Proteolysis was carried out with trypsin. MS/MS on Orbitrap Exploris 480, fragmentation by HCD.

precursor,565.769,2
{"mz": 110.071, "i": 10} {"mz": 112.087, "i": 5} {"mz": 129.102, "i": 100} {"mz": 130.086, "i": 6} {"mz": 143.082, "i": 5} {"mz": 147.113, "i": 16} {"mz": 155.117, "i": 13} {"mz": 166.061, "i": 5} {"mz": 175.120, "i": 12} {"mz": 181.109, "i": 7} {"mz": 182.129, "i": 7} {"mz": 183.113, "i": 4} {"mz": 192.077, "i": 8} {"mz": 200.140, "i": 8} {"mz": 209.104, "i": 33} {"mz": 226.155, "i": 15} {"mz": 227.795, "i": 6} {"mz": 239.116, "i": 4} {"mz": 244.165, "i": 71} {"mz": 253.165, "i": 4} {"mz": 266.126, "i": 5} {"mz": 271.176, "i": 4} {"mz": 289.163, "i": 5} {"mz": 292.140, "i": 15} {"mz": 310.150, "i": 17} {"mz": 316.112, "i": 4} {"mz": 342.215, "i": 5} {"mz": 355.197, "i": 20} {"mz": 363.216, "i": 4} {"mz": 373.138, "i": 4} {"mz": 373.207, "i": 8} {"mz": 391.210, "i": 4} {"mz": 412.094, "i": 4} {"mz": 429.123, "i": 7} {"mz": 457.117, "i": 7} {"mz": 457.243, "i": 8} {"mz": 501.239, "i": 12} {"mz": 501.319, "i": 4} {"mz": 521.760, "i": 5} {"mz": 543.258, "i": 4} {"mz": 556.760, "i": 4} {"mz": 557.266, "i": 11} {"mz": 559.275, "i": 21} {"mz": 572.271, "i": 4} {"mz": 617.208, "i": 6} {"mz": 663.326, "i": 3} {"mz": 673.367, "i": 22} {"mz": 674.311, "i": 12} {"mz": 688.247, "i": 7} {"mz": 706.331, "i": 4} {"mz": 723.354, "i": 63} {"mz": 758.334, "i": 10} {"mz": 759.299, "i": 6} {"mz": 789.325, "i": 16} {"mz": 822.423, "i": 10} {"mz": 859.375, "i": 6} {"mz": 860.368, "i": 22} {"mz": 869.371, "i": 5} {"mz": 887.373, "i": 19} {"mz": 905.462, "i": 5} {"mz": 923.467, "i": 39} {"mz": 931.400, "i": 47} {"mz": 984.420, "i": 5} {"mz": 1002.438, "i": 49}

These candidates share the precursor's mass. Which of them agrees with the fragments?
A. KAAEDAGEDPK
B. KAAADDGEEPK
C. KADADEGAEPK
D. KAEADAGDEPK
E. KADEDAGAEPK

(B)

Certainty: near certain
Ions assigned:
y1: 147.113
y2: 244.165
y3: 373.207
y5: 559.275
y6: 674.311
y7: 789.325
y8: 860.368
y9: 931.400
y10: 1002.438
b2: 200.140
b3: 271.176
b4: 342.215
b5: 457.243
b6: 572.271
b8: 758.334
b9: 887.373
b10: 984.420
y1-H2O: 129.102
y1-NH3: 130.086
y2-H2O: 226.155
y3-H2O: 355.197
b2-H2O: 182.129
b2-NH3: 183.113
b3-H2O: 253.165
b9-H2O: 869.371
a9: 859.375
parent-H2O²⁺: 556.760
parent-NH3²⁺: 557.266
AA internal: 143.082
GEE internal: 316.112
AADD internal: 373.138